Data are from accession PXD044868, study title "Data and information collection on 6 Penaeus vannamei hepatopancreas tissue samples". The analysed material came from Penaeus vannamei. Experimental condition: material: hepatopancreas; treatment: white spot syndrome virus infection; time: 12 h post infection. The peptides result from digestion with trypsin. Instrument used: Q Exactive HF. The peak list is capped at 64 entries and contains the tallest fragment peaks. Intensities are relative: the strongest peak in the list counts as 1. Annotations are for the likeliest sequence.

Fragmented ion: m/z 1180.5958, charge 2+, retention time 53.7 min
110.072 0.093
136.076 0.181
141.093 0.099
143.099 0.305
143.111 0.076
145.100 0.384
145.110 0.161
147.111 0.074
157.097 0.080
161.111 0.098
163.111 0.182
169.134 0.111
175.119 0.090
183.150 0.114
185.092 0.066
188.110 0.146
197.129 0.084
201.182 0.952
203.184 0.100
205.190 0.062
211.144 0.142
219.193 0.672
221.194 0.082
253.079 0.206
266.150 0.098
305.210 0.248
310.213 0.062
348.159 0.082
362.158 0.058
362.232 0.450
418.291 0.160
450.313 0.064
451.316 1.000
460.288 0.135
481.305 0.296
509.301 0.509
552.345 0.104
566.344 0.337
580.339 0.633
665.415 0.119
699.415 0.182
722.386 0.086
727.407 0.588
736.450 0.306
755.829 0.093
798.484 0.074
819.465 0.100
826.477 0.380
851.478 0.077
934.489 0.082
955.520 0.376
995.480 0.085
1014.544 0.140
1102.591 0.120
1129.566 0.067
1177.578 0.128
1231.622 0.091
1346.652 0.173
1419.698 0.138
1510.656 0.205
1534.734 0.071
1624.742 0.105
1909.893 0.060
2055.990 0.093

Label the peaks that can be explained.
y1 (451.32), y2 (566.34), y3 (665.42), y4 (736.45), y5 (851.48), y6 (1014.54), y7 (1129.57), y10 (1534.73), b1 (362.23), b2 (509.30), b3 (580.34), b4 (727.41), b5 (826.48), b6 (955.52), b7 (1102.59), b8 (1231.62), b9 (1346.65), b11 (1624.74), b14 (1909.89), a2 (481.31), a3 (552.35), a4 (699.42), a5 (798.48), Imm-Y (136.08)

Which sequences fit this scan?
[iTRAQ8plex]-GFAFVEFEDYDAVDK[iTRAQ8plex]
Posterior probability: 0.99

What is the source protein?
Heterogeneous nuclear ribonucleoprotein 87F (A0A976YHH5), residues 146 to 160 (not unique: other genes encoding it, 2).